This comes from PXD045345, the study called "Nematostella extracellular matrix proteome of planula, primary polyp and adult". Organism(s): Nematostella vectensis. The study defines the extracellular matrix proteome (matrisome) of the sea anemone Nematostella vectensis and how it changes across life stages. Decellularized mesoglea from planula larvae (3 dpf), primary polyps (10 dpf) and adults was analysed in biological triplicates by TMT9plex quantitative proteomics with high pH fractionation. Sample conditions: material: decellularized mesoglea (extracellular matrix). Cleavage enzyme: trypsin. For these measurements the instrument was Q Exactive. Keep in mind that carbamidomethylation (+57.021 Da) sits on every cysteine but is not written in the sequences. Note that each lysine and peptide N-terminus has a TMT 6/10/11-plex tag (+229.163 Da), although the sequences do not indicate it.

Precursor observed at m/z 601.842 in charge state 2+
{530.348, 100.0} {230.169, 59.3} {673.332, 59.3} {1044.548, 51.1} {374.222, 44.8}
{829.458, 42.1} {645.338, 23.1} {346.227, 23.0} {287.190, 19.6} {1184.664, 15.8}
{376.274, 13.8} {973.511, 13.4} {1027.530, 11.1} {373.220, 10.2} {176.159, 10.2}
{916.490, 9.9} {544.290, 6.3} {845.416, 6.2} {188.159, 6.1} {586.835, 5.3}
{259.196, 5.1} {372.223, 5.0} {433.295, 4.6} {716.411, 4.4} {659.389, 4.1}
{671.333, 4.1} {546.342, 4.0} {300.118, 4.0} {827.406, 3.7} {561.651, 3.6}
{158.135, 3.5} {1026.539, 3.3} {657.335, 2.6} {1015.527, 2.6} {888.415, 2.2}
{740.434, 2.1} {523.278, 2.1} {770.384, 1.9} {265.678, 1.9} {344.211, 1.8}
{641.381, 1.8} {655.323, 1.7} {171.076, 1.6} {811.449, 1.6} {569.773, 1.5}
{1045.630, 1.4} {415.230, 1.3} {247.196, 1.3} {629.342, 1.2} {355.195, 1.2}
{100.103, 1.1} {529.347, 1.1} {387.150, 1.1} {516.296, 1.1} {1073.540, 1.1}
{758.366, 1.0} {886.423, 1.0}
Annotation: 376.27 is y1, 433.30 is y2, 530.35 is y3, 659.39 is y4, 716.41 is y5, 829.46 is y6, 415.23 is y6 2+, 916.49 is y7, 287.19 is b1, 374.22 is b2, 544.29 is b4, 673.33 is b5, 770.38 is b6, 827.41 is b7, 641.38 is y4-H2O, 811.45 is y6-H2O, 655.32 is b5-H2O, 259.20 is a1, 346.23 is a2, 516.30 is a4, 645.34 is a5, 171.08 is int P[Oxidation]G, 300.12 is int P[Oxidation]GE, 387.15 is int SP[Oxidation]GE, 230.17 is tag ion
Proposed peptide: GSP[Oxidation]GEPGK [probable]
Modified residues: oxidation on P3 | Matched intensity: 71% | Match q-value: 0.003 | Organism: Nematostella vectensis | Precursor neutral mass: 1201.669 Da | Residues whose order the peaks leave open: none